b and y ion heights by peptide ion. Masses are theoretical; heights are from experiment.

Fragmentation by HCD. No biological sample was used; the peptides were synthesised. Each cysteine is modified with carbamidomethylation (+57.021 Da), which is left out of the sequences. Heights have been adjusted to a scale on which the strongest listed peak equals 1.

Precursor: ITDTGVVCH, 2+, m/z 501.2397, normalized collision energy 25
156.08 [0.54] "y_1"
215.14 [0.46] "b_2"
316.11 [0.13] "y_2"
415.18 [0.16] "y_3"
431.21 [0.09] "b_4"
444.70 [0.06] "y_8²⁺"
571.27 [0.30] "y_5"
672.31 [0.23] "y_6"
787.34 [1.00] "y_7"
888.39 [0.53] "y_8"

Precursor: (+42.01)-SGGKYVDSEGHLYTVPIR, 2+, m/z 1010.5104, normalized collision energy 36
175.12 [0.41] "y_1"
187.07 [0.06] "b_2"
244.09 [0.12] "b_3"
288.20 [0.04] "y_2"
372.19 [0.20] "b_4"
385.26 [1.00] "y_3"
484.32 [0.23] "y_4"
535.25 [0.65] "b_5"
580.25 [0.03] "b_11²⁺"
585.37 [0.25] "y_5"
634.32 [0.12] "b_6"
636.34 [0.02] "y_11²⁺"
693.85 [0.01] "y_12²⁺"
748.44 [0.32] "y_6"
824.92 [0.02] "y_14²⁺"
836.38 [0.01] "b_8"
861.52 [0.23] "y_7"
998.58 [0.12] "y_8"
1055.60 [0.33] "y_9"
1159.50 [0.04] "b_11"
1184.64 [0.10] "y_10"
1271.67 [0.37] "y_11"
1386.70 [0.35] "y_12"
1435.65 [0.01] "b_13"
1485.77 [0.21] "y_13"
1648.83 [0.13] "y_14"

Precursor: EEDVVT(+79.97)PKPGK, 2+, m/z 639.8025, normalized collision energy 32
147.11 [0.27] "y_1"
204.13 [0.12] "y_2"
259.09 [0.09] "b_2"
301.19 [1.00] "y_3"
374.12 [0.31] "b_3"
403.71 [0.08] "y_7²⁺"
429.28 [0.06] "y_4"
453.25 [0.09] "y_8²⁺"
473.19 [0.16] "b_4"
510.76 [0.08] "y_9²⁺"
526.33 [0.72] "y_5"
707.35 [0.23] "y_6"
806.42 [0.39] "y_7"
905.49 [0.09] "y_8"
1020.51 [0.31] "y_9"

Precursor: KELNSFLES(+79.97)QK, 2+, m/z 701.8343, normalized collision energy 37
147.11 [0.90] "y_1"
258.14 [1.00] "b_2"
275.17 [0.33] "y_2"
371.23 [0.57] "b_3"
442.17 [0.14] "y_3"
485.27 [0.19] "b_4"
572.30 [0.19] "b_5"
573.27 [0.24] "y_9²⁺"
719.37 [0.48] "b_6"
832.46 [0.57] "b_7"
918.40 [0.24] "y_7"
961.50 [0.19] "b_8"